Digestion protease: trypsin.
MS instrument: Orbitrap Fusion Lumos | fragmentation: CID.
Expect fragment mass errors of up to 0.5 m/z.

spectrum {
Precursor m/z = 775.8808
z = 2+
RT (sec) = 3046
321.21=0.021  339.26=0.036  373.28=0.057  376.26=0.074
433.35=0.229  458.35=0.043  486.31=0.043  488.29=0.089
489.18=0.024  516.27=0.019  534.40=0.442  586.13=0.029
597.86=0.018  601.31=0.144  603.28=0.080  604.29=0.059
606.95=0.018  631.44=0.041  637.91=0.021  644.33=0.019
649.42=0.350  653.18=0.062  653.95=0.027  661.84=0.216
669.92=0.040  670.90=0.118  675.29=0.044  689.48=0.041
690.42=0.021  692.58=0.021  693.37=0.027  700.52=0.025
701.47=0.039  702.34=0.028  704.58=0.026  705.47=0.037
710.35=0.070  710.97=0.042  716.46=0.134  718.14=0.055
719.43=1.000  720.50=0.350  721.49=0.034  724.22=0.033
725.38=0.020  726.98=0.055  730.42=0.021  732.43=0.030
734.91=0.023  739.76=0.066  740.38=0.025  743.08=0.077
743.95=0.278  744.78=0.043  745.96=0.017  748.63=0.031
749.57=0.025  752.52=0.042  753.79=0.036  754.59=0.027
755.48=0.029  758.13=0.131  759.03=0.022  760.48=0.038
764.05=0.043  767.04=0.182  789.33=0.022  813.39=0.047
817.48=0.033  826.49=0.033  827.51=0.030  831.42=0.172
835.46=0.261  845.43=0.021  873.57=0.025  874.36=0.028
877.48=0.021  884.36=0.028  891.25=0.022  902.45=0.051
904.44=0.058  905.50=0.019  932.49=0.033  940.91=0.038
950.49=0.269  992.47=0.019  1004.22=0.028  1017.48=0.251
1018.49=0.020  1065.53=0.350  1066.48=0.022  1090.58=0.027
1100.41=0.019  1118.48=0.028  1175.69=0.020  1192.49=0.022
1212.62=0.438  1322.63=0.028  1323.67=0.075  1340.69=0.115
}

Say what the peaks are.
376.26  y(1) +K(tmt)
433.35  y(2) +G
534.40  y(3) +T
649.42  y(4) +D
720.50  y(5) +A
835.46  y(6) +D
950.49  y(7) +D
1065.53  y(8) +D
1212.62  y(9) +F
1340.69  y(10) +Q
670.90  y(10)²⁺
719.43  y(11)²⁺ +P
339.26  b(3) +LPQ
486.31  b(4) +F
601.31  b(5) +D
716.46  b(6) +D
831.42  b(7) +D
902.45  b(8) +A
1017.48  b(9) +D
1118.48  b(10) +T
631.44  y(4)-H2O
817.48  y(6)-H2O
932.49  y(7)-H2O
1322.63  y(10)-H2O
1323.67  y(10)-NH3
661.84  y(10)-H2O²⁺
321.21  b(3)-H2O
813.39  b(7)-H2O
884.36  b(8)-H2O
458.35  a(4)
767.04  p-H2O²⁺
721.49  y(5)+i
1018.49  b(9)+i
1066.48  y(8)+i

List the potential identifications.
LPQFDDDADTGK(tmt), almost certain, 99%

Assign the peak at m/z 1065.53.
m/z 1065.53 corresponds to y(8), i.e. the last 8 residues (DDDADTGK), charge 1+.